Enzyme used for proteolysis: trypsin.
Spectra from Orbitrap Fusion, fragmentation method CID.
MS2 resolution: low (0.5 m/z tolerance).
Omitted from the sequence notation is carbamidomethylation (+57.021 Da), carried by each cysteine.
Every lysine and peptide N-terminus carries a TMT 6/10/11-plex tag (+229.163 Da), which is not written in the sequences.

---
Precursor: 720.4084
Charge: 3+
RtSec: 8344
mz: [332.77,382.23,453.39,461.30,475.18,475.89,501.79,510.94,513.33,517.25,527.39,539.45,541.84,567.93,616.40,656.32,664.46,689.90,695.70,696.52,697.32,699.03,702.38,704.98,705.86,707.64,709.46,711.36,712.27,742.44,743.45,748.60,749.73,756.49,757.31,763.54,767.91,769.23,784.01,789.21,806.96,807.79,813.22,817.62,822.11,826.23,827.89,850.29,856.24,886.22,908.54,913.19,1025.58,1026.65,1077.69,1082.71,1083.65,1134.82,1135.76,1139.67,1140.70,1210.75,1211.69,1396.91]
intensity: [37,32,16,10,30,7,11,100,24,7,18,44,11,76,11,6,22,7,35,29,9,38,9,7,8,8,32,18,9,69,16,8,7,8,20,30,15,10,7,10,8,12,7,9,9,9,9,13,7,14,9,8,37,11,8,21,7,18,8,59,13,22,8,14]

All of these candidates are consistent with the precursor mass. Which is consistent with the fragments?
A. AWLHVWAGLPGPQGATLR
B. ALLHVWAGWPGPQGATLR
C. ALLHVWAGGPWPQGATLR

C
How many b and y ions does each candidate match? 7 for A, 22 for B and 27 for C.

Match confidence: almost certain, 99%
Assigned peaks: 517.25: y5 | 742.44: y7 | 1025.58: y9 | 513.33: y9^2 | 1082.71: y10 | 541.84: y10^2 | 1139.67: y11 | 1210.75: y12 | 699.03: y13^2 | 748.60: y14^2 | 527.39: b3 | 664.46: b4 | 332.77: b4^2 | 763.54: b5 | 382.23: b5^2 | 475.18: b6^2 | 510.94: b7^2 | 1077.69: b8 | 539.45: b8^2 | 1134.82: b9 | 567.93: b9^2 | 616.40: b10^2 | 709.46: b11^2 | 822.11: b13^2 | 886.22: b15^2 | 689.90: y13-H2O^2 | 813.22: b13-H2O^2 | 743.45: y7 iso1 | 1026.65: y9 iso1 | 1083.65: y10 iso1 | 1135.76: b9 iso1 | 1140.70: y11 iso1 | 1211.69: y12 iso1